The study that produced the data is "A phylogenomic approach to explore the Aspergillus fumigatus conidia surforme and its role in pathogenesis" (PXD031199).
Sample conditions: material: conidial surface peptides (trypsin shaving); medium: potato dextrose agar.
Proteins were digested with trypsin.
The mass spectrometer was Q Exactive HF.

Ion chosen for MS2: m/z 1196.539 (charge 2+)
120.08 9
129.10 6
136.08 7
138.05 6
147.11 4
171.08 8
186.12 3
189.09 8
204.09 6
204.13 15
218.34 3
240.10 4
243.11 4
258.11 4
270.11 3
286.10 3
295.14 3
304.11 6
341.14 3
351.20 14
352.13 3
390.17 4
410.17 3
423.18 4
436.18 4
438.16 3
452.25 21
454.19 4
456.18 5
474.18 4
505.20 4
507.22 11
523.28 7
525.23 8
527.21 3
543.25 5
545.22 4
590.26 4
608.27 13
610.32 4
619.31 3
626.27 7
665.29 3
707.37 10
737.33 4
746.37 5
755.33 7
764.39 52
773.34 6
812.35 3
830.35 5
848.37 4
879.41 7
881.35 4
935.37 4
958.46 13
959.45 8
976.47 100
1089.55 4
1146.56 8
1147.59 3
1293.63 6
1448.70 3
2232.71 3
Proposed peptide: STSTDAGNFAM[Oxidation]FGIPDGPSATFGK
How sure: near certain
PTMs: oxidation on M11
Elemental formula: C104H154N26O37S
Intensity explained: 72%
Bonds covered: 15 of 23
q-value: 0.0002
From protein: Cell wall protein, putative (AFUB_055710, B0Y3X0)
Measured neutral mass: 2391.063 Da
Peptide ends: one end was not made by the enzyme
Order not shown by the fragments: S1-T2, S3-F9, A10-M11
Marked peaks: 120.08: imm F | 129.10: y1-H2O | 147.11: y1 | 171.08: b2-H2O | 186.12: y2-H2O | 189.09: b2 | 204.13: y2 | 243.11: int AGN | 258.11: b3-H2O | 270.11: int PDG | 286.10: int STD-H2O | 304.11: int STD | 351.20: y3 | 352.13: int M[Oxidation]FG | 390.17: int AGNF | 452.25: y4 | 454.19: int PDGPS | 474.18: b5-H2O | 523.28: y5 | 525.23: int PDGPSA | 545.22: b6-H2O | 610.32: y6 | 707.37: y7 | 746.37: y8-H2O | 764.39: y8 | 879.41: y9 | 881.35: b9 | 935.37: b10-NH3 | 958.46: y10-H2O | 959.45: y10-NH3 | 976.47: y10 | 1089.55: y11 | 1146.56: y12 | 1293.63: y13